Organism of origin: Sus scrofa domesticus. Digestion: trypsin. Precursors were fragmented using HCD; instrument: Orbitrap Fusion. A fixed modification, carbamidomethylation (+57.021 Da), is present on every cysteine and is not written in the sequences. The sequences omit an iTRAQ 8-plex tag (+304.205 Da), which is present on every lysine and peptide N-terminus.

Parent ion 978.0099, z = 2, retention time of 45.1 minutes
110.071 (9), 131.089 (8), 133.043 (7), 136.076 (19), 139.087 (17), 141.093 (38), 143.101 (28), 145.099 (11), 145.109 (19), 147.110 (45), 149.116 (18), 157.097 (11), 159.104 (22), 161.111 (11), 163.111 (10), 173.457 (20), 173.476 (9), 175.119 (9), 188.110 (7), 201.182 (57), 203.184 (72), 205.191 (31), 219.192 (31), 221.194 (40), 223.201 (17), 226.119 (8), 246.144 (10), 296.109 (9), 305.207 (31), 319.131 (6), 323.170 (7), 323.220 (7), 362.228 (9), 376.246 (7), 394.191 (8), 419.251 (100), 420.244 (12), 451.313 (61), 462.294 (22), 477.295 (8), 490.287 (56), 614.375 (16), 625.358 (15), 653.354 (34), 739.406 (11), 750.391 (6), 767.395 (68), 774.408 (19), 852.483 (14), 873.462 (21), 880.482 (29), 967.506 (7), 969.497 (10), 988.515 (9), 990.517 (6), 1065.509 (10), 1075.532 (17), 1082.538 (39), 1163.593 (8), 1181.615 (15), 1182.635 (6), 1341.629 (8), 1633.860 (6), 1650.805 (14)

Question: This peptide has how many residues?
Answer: The peptide has 11 residues.

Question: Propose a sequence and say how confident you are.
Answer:
1. NAYNISDVCYK: 99%

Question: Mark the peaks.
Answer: 419.251: b1, 767.395: b4, 451.313: y1, 490.287: b2, 1082.538: b7, 653.354: b3, 880.482: b5, 462.294: a2, 873.462: y4, 774.408: y3, 136.076: imm(Y), 1075.532: y6, 614.375: y2, 625.358: a3, 1181.615: b8, 852.483: a5, 969.497: p-17(2+), 1065.509: b7-17, 988.515: y5, 1163.593: b8-18, 1341.629: b9, 133.043: imm(C(cam)), 967.506: b6

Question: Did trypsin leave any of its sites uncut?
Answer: No site was missed.

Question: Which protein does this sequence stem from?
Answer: Nebulin isoform 3 (A0A481BBQ7), residues 1258 to 1268 (not unique: other genes encoding it, 42).

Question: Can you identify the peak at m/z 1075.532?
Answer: m/z 1075.532: y6, the last 6 residues (SDVCYK), charge 1+.

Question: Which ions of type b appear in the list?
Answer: b1, b2, b3, b4, b5, b6, b7, b8 and b9.